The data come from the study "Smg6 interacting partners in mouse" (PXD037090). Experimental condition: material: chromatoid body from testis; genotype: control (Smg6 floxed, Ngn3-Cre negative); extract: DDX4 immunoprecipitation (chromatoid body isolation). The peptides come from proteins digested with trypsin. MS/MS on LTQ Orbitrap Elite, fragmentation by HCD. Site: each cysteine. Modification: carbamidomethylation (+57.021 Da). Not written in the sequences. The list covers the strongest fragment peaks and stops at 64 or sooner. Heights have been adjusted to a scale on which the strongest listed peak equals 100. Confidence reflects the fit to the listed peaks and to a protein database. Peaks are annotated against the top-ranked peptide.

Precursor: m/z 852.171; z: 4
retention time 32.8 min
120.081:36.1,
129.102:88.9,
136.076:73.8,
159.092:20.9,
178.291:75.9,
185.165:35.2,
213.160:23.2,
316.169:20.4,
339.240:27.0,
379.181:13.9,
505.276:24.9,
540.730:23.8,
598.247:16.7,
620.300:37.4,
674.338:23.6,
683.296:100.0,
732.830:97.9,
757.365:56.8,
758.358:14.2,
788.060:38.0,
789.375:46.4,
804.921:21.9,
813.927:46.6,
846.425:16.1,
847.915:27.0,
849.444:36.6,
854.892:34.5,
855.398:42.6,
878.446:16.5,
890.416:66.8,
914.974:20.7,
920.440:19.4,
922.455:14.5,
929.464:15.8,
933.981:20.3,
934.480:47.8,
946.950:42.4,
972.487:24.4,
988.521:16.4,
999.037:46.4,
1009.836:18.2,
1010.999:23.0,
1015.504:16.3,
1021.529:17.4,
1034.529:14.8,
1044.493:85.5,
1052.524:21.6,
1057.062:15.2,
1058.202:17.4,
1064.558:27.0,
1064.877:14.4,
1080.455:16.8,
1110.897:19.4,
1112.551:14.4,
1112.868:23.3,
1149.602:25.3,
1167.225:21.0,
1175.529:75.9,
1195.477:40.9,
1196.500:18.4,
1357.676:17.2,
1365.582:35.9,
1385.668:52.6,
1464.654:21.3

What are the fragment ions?
| m/z | ion |
|---|---|
| 683.296 | y12++ |
| 732.830 | y13++ |
| 1044.493 | b9 |
| 1175.529 | b10 |
| 136.076 | immonium Y |
| 890.416 | y16++ |
| 757.365 | y7 |
| 1385.668 | b12 |
| 813.927 | b14++ |
| 789.375 | y14++ |
| 855.398 | y15++ M+1 |
| 946.950 | y17++ |
| 1195.477 | y10 |
| 788.060 | y21+++ |
| 620.300 | y6 |
| 849.444 | b15++ |
| 1365.582 | y12 |
| 185.165 | int(IV-CO) |
| 854.892 | y15++ |
| 847.915 | precursor-NH3++++ |
| 339.240 | int(PLK) |
| 505.276 | y5 |
| 540.730 | y9++ |
| 674.338 | y18+++ |
| 213.160 | int(IV) |
| 1010.999 | y18++ |
| 804.921 | b14-H2O++ |
| 1464.654 | y13 |
| 159.092 | immonium W |
| 914.974 | b16++ |
| 316.169 | int(LAM) |
| 1357.676 | y24-H2O++ |
| 1080.455 | y9 |
| 598.247 | y10++ |
| 929.464 | b8 |
| 379.181 | y7++ |

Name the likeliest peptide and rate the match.
MGGELWRVDMPLKLAMIVGIDCYHDTTAGR [0.99]

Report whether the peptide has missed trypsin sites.
2, namely after R7 and K13.

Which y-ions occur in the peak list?
y5, y6, y7, y9, y10, y12, y13, y14, y15, y16, y17, y18 and y21.

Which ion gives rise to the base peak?
What appears at m/z 683.296 is y12++, namely the last 12 residues (GIDCYHDTTAGR), charge 2+.